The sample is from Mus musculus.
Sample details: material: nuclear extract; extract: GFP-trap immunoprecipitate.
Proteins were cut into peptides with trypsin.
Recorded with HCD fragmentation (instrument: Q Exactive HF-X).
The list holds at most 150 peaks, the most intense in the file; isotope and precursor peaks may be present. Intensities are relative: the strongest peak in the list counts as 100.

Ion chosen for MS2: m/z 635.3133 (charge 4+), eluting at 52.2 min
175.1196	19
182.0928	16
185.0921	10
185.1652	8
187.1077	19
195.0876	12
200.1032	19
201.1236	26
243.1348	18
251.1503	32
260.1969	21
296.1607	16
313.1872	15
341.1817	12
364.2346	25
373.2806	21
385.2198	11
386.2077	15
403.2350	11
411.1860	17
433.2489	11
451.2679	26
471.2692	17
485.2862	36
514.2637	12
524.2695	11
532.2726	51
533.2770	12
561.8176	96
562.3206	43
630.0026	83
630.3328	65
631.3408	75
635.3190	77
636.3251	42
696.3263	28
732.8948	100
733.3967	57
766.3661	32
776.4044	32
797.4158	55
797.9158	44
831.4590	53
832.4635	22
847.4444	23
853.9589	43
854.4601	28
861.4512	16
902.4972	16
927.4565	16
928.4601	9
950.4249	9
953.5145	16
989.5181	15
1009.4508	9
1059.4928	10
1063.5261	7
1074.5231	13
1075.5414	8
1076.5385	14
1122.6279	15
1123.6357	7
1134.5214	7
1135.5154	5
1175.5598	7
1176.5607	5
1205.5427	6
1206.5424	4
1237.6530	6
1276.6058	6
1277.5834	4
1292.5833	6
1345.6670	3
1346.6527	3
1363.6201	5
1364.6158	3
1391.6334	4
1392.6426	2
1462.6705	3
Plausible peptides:
  VSATERPADFTTDASSASLVEQQK (near certain)
PTMs: none; Calculated mass: 2537.2245 Da; Cleavages seen: 13 of 23; Protein: Death-inducer obliterator 1 (Dido1, Q8C9B9); Protein positions: 1446-1469
Annotation: b2 187.11, b4-H2O 341.18, y3-H2O 385.22, y3-NH3 386.21, y3 403.24, y4-H2O 514.26, y4 532.27, y4 isotope 533.28, y5 631.34, b13++ 696.33, b15-H2O++ 766.37, y7 831.46, y7 isotope 832.46, y8 902.50, b9 927.46, b9 isotope 928.46, y9 989.52, b21-H2O++ 1059.49, b10 1074.52, y10 1076.54, b11 1175.56, b11 isotope 1176.56, b12 1276.61, y13-H2O 1345.67, y13-NH3 1346.65, b13 1391.63, b13 isotope 1392.64, b14 1462.67